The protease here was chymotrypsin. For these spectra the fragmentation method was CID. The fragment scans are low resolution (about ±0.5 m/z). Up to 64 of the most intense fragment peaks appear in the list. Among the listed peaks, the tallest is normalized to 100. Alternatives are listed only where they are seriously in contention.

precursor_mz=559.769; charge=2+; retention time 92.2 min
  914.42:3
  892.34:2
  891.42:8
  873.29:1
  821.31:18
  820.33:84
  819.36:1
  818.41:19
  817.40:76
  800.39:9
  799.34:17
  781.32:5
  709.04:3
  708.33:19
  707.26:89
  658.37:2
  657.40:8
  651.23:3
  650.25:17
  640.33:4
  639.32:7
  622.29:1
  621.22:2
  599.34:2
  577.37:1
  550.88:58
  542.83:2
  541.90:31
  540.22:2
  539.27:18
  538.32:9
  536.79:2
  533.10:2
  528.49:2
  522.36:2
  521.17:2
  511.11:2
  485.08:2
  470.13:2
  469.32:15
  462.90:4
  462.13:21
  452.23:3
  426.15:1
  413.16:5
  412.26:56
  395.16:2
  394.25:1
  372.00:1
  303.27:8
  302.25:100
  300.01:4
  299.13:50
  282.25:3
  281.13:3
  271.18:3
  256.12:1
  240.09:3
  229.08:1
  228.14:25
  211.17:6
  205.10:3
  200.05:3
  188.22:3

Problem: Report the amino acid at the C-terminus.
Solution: Tryptophan, i.e. W.

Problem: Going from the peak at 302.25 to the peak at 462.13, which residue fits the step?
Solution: The gap comes to 159.88. The residue that fits is cysteine (C) with carbamidomethylation, residue mass 160.03.

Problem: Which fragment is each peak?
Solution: 205.10 (y1 +W) | 302.25 (y2 +P) | 462.13 (y3 +C(+57.02)) | 650.25 (y5 +ST) | 707.26 (y6 +G) | 820.33 (y7 +I) | 891.42 (y8 +A) | 228.14 (b2 +NL) | 299.13 (b3 +A) | 412.26 (b4 +I) | 469.32 (b5 +G) | 657.40 (b7 +ST) | 817.40 (b8 +C(+57.02)) | 914.42 (b9 +P) | 211.17 (b2-NH3) | 281.13 (b3-H2O) | 282.25 (b3-NH3) | 452.23 (b5-NH3) | 538.32 (b6-H2O) | 539.27 (b6-NH3) | 639.32 (b7-H2O) | 799.34 (b8-H2O) | 200.05 (a2) | 271.18 (a3) | 550.88 (parent-H2O^2+) | 413.16 (b4 M+1) | 470.13 (b5 M+1) | 540.22 (b6-NH3 M+1) | 651.23 (y5 M+1) | 658.37 (b7 M+1) | 708.33 (y6 M+1) | 818.41 (b8 M+1) | 821.31 (y7 M+1) | 892.34 (y8 M+1)

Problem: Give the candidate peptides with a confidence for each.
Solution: NLAIGSTC(+57.02)PW 99%